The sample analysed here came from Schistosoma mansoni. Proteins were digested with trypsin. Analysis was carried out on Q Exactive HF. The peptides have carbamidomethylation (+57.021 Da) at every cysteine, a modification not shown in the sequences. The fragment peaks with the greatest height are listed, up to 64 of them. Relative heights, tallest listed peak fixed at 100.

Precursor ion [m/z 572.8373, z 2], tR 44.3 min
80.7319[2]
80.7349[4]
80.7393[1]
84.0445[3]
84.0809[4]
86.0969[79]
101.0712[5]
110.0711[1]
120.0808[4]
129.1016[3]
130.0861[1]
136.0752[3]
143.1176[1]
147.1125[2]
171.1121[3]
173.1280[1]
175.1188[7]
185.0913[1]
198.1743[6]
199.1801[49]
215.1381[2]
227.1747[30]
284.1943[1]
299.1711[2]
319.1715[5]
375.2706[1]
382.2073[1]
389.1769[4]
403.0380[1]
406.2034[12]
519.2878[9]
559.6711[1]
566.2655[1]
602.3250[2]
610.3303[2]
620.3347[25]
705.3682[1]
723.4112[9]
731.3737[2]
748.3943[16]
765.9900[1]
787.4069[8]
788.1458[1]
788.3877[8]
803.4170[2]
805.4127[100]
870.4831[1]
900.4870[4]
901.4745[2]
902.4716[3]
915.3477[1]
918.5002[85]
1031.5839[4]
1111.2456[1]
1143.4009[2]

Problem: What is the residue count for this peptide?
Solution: 11 residues.

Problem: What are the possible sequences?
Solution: LLIGQTISGSR, almost certain, 99%

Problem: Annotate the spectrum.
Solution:
805.4127	y8
918.5002	y9
86.0969	imm. L/I
199.1801	a2
227.1747	b2
620.3347	y6
748.3943	y7
406.2034	y4
519.2878	y5
787.4069	y8-H2O
788.3877	y8-NH3
175.1188	y1
101.0712	imm. Q
319.1715	y3
900.4870	y9-H2O
389.1769	y4-NH3
1031.5839	y10
84.0445	imm. Q-NH3
171.1121	IG internal
215.1381	TI internal
299.1711	IGQ internal
731.3737	y7-NH3
901.4745	y9-NH3
602.3250	y6-H2O
143.1176	IG-CO internal
284.1943	LIG internal